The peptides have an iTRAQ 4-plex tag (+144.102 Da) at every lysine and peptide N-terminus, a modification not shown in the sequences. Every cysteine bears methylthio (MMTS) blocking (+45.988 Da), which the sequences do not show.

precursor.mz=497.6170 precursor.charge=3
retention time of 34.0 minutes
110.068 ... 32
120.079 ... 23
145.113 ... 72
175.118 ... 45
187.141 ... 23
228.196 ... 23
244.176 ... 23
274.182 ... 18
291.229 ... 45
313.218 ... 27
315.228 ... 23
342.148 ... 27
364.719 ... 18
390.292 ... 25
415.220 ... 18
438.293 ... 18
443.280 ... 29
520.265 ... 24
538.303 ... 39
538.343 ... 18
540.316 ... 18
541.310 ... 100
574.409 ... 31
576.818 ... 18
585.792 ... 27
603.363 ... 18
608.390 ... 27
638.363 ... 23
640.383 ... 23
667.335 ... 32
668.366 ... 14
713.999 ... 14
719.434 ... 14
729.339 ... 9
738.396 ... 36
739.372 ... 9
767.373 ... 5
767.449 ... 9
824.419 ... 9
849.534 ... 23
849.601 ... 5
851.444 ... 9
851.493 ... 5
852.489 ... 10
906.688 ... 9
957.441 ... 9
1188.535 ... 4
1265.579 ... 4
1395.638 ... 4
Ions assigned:
m/z 541.310: b4
m/z 175.118: y1
m/z 538.303: y4
m/z 667.335: y5
m/z 244.176: b1
m/z 640.383: b5
m/z 274.182: y2
m/z 851.444: y7
Top candidate: VAPEVIAEYTVR
How sure: confident
Modifications: only the fixed ones
Molecular formula: C65[13C]3H111N16[15N]O20
Theoretical neutral mass: 1489.8262 Da
Precursor mass error: +2.0 ppm
Share of listed intensity explained: 27%
Bonds covered: 7 of 11
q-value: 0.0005
Species: Corchorus olitorius
Observed mass: 1489.829 Da
Order not shown by the fragments: A2-E4, I6-A7, Y9-T10

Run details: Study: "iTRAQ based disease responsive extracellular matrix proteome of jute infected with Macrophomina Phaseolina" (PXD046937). Sampled organism(s): Corchorus olitorius. Sample conditions: run type: fraction series; material: seedling extracellular matrix; extract: CaCl2-extracted cell wall proteins; itraq mix: uninfected control (114), Macrophomina phaseolina infected 24 h (115), 48 h (116), 96 h (117); fraction: SCX fraction 3. Protein digestion was performed with trypsin. Acquisition was done on TripleTOF 6600.